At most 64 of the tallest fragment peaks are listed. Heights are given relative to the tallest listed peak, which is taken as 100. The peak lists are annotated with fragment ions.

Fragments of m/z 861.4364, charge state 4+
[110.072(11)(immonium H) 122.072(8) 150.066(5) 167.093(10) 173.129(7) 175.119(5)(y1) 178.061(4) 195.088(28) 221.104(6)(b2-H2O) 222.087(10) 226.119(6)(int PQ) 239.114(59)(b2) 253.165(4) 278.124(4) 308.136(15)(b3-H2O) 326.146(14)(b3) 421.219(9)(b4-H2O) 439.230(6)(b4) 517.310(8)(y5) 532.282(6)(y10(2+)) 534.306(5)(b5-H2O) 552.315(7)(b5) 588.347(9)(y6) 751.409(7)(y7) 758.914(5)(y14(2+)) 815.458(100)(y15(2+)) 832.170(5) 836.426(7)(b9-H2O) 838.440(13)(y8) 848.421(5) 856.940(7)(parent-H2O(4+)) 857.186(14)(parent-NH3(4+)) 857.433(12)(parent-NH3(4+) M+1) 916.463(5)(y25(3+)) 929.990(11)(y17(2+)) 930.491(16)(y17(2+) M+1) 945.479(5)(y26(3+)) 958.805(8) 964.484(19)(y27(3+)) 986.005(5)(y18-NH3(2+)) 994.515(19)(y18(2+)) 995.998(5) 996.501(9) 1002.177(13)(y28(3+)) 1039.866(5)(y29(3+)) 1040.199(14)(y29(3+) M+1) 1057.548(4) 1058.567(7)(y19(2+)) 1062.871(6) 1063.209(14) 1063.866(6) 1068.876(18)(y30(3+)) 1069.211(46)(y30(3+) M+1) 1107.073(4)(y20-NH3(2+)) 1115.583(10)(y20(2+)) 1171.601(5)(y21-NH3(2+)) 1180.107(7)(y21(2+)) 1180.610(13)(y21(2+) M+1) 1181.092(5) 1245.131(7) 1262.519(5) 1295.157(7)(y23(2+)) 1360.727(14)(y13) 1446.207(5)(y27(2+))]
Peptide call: THSLLGSGTTEENKENDLRPSLPQSYAATVAR
Certainty: very high
Mods: none; Precursor mass error: +1.2 ppm; Intensity explained: 79%; Bonds covered: 21 of 31; Protein match: WD repeat domain phosphoinositide-interacting protein 1 (WIPI1, Q5MNZ9); Position in protein: 356-387

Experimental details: The sample is from Homo sapiens. Proteins were digested with trypsin. Fragmented using HCD.